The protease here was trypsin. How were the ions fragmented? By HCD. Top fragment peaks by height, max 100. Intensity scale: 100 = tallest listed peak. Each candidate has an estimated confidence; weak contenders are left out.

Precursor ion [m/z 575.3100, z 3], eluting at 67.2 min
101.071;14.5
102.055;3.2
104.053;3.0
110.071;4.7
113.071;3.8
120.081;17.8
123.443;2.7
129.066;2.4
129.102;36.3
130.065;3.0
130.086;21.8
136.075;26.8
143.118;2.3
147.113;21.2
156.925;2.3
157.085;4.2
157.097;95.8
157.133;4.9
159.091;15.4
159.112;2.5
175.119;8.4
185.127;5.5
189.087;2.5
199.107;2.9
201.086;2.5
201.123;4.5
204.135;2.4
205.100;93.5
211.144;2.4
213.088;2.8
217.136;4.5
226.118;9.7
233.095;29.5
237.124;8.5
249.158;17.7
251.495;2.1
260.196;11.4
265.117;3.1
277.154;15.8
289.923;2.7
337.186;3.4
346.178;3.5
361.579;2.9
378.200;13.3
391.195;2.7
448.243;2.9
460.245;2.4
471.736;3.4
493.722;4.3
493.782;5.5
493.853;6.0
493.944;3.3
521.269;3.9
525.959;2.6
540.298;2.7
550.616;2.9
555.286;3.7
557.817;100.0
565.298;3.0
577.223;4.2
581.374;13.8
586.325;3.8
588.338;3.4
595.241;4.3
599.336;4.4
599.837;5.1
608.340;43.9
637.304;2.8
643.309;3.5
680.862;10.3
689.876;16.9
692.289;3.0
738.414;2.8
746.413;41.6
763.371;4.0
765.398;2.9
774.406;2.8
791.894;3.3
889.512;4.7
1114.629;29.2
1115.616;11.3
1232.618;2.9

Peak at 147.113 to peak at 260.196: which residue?
The distance between the peaks is 113.083, which fits the residue mass of leucine or isoleucine (L/I), 113.084.

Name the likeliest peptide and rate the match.
TMLYTPQEMKQIIK (0.99)

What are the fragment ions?
147.113 -> y1 | 260.196 -> y2 | 889.512 -> y7 | 1114.629 -> y9 | 557.817 -> y9 2+ | 608.340 -> y10 2+ | 689.876 -> y11 2+ | 746.413 -> y12 2+ | 233.095 -> b2 | 346.178 -> b3 | 129.102 -> y1-H2O | 130.086 -> y1-NH3 | 599.336 -> y10-H2O 2+ | 680.862 -> y11-H2O 2+ | 205.100 -> a2 | 199.107 -> int. TP | 226.118 -> int. PQ | 237.124 -> int. YT-CO | 249.158 -> int. LY-CO | 265.117 -> int. YT | 277.154 -> int. LY | 378.200 -> int. LYT | 101.071 -> imm. Q | 102.055 -> imm. E | 104.053 -> imm. M | 136.075 -> imm. Y | 599.837 -> y10-H2O 2+ M+1

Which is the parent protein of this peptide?
RuvB-like 1 (RUVBL1, Q9Y265), residues 363 to 376.

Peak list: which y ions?
y1, y2, y7, y9, y10, y11 and y12.

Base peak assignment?
The signal at m/z 557.817 corresponds to y9 2+, namely the last 9 residues (PQEMKQIIK), charge 2+.

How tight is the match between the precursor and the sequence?
Theory gives m/z 575.3089; the error is then +1.9 ppm.